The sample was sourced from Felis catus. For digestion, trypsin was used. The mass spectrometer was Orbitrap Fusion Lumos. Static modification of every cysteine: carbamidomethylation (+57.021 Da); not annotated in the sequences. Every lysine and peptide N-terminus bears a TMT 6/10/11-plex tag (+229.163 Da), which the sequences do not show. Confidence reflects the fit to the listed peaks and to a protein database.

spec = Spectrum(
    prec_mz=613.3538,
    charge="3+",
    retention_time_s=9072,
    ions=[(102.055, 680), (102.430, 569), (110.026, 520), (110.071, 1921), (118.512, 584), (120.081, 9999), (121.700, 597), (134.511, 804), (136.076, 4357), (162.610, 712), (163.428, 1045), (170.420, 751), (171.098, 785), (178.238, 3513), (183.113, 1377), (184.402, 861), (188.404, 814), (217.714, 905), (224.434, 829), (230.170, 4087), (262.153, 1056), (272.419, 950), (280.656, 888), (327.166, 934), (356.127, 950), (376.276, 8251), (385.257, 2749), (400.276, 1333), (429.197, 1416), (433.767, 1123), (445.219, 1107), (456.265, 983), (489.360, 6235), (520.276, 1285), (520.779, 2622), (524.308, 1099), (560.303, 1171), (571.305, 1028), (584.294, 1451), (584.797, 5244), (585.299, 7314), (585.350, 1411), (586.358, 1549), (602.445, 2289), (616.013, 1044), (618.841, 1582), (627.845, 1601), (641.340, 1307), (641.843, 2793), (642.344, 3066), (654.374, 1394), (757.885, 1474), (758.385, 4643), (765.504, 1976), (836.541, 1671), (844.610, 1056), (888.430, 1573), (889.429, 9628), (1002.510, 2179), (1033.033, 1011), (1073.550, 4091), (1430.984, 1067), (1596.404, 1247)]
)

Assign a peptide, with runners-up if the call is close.
GLCVDDIAYILK (confidence 99%)

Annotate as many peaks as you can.
imm. Y = 136.08, cleaved tag = 230.17, y1 = 376.28, b2 = 400.28, y2 = 489.36, b3 = 560.30, y3 = 602.45, y4 = 765.50, y5 = 836.54, b6 = 889.43, b7 = 1002.51, b8 = 1073.55

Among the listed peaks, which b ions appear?
b2, b3, b6, b7 and b8.